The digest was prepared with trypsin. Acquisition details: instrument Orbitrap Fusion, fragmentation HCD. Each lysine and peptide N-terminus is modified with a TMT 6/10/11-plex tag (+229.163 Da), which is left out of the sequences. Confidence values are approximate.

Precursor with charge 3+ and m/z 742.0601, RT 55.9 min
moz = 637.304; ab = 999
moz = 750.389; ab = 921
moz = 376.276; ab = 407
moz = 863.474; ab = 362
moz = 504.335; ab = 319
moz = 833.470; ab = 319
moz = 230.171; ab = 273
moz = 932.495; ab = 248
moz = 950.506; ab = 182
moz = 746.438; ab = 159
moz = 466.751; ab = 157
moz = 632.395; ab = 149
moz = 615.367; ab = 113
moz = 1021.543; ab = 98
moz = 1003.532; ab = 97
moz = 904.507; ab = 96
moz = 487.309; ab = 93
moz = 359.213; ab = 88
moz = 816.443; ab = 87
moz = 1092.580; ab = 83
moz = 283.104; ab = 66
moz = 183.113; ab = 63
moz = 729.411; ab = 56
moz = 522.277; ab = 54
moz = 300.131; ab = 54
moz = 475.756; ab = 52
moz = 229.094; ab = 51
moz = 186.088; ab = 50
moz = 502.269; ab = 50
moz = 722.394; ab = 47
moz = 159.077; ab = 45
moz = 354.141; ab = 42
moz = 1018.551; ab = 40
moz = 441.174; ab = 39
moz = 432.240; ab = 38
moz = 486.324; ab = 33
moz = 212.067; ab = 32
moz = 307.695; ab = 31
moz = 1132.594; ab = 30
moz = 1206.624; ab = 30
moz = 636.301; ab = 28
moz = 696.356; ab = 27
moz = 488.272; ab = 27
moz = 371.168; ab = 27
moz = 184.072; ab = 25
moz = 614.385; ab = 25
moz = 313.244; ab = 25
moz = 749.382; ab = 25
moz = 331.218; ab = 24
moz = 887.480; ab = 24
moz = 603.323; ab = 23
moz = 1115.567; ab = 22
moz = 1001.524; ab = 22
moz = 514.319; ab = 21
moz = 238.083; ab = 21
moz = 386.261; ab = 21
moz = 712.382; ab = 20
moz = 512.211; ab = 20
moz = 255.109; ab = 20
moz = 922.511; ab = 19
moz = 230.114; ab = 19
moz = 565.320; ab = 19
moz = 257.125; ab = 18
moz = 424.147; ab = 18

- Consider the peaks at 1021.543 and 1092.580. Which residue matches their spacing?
  Delta = 71.037; match: alanine (A) (residue mass 71.037).

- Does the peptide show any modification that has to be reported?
  Nope.

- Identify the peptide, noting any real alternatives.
  EYDIISAANNASNQQK
Certainty: very high
Also possible: n/a

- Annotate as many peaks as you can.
  159.077: int SA
186.088: int AN
229.094: int NN
230.114: int SAA
230.171: cleaved tag
257.125: int QQ
300.131: int ANN
331.218: a1
359.213: b1
371.168: int NQQ
376.276: y1
486.324: y2-H2O
487.309: y2-NH3
504.335: y2
522.277: b2
614.385: y3-H2O
615.367: y3-NH3
632.395: y3
637.304: b3
722.394: a4
729.411: y4-NH3
746.438: y4
750.389: b4
816.443: y5-NH3
833.470: y5
863.474: b5
887.480: y6-NH3
904.507: y6
922.511: a6
932.495: b6-H2O
950.506: b6
1001.524: y7-NH3
1003.532: b7-H2O
1018.551: y7
1021.543: b7
1092.580: b8
1115.567: y8-NH3
1132.594: y8
1206.624: b9

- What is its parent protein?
  Dynactin subunit 1 (DCTN1-p150, P13496), residues 942 to 957.

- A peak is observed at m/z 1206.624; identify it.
  The ion at m/z 1206.624 is b9, corresponding to the first 9 residues (EYDIISAAN), charge 1+.

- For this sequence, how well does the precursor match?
  m/z calculated: 742.0585. Resulting error: +2.1 ppm.

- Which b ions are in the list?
  b1, b2, b3, b4, b5, b6, b7, b8 and b9.